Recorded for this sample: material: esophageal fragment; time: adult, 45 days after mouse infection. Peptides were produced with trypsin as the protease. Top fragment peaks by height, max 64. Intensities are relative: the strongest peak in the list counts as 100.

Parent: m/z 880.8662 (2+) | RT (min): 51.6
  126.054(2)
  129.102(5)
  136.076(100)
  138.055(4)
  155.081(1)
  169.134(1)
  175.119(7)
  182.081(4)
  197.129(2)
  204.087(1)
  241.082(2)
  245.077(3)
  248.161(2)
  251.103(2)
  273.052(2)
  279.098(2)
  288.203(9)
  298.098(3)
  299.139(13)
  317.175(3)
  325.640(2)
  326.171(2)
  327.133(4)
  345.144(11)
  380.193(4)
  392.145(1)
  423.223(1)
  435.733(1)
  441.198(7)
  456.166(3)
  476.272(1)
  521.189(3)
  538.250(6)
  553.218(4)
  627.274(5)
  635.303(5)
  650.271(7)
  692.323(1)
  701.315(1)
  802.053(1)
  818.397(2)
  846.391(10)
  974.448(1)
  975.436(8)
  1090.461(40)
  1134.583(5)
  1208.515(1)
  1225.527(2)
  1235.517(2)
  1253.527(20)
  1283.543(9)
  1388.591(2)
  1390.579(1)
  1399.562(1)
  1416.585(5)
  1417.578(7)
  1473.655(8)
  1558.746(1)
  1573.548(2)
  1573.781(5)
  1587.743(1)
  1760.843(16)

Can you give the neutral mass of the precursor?
1759.718 Da [(m/z − 1.00728) × 2].

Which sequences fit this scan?
1. HC[+57.0215]TGPPPVEDYYYY - 99%

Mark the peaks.
* 136.076 = imm(Y)
* 155.081 = int GP
* 169.134 = int PV-CO
* 182.081 = y1
* 197.129 = int PV
* 245.077 = int ED
* 251.103 = int DY-CO
* 279.098 = int DY
* 298.098 = b2
* 326.171 = int PVE
* 327.133 = y2-H2O
* 345.144 = y2
* 423.223 = int PPVE
* 441.198 = int PVED
* 456.166 = b4
* 538.250 = int PPVED
* 553.218 = b5
* 635.303 = int PPPVED
* 650.271 = b6
* 701.315 = int PPVEDY
* 818.397 = a8
* 846.391 = b8
* 975.436 = b9
* 1090.461 = b10
* 1208.515 = y9
* 1225.527 = a11
* 1235.517 = b11-H2O
* 1253.527 = b11
* 1388.591 = a12
* 1416.585 = b12
* 1417.578 = b12 iso1

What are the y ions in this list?
y1, y2 and y9.

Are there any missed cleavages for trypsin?
Missed sites: 0.